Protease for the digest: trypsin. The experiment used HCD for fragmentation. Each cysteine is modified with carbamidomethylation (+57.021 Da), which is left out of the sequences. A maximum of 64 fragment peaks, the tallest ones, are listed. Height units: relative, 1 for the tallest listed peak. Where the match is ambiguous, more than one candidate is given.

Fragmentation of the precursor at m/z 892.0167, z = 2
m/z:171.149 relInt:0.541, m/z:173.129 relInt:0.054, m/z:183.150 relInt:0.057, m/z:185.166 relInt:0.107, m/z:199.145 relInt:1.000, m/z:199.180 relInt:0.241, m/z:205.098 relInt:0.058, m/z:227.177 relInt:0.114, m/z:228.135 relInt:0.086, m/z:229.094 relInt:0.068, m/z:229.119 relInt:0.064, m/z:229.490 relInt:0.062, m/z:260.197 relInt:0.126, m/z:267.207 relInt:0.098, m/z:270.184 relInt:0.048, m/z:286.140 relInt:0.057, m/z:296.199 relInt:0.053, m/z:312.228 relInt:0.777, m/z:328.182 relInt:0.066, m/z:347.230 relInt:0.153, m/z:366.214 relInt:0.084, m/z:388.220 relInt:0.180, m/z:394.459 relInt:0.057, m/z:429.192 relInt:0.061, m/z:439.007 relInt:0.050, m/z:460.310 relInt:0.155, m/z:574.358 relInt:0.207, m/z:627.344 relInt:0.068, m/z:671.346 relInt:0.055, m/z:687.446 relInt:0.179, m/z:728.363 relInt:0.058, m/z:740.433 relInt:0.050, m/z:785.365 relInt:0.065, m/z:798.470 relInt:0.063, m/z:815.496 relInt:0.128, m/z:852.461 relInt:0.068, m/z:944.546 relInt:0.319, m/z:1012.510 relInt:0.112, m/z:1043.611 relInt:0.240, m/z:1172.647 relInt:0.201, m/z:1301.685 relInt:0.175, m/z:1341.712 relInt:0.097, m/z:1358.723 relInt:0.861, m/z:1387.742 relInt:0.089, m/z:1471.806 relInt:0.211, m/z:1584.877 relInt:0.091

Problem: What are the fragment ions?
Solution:
260.20: y2 +LK
347.23: y3 +S
460.31: y4 +L
574.36: y5 +N
687.45: y6 +L
815.50: y7 +Q
944.55: y8 +E
1043.61: y9 +V
1172.65: y10 +E
1301.69: y11 +E
1358.72: y12 +G
1471.81: y13 +I
1584.88: y14 +L
199.15: b2 +VV
312.23: b3 +L
740.43: b7
798.47: y7-NH3
1341.71: y12-NH3
671.35: y12-NH3^2
171.15: a2
199.18: int LI-CO
227.18: int LI
228.14: int LN
229.12: int EV

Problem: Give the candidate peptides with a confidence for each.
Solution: VVLIGEEVEQLNLSLK
Match confidence: 0.99

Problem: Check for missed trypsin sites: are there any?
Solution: Count: 0.

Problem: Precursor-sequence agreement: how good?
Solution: We calculate m/z 892.0142, so the error is +2.8 ppm.

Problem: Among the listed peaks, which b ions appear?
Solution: b2, b3 and b7.

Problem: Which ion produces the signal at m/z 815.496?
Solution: That's y7 at m/z 815.496, in other words the last 7 residues (QLNLSLK), charge 1+.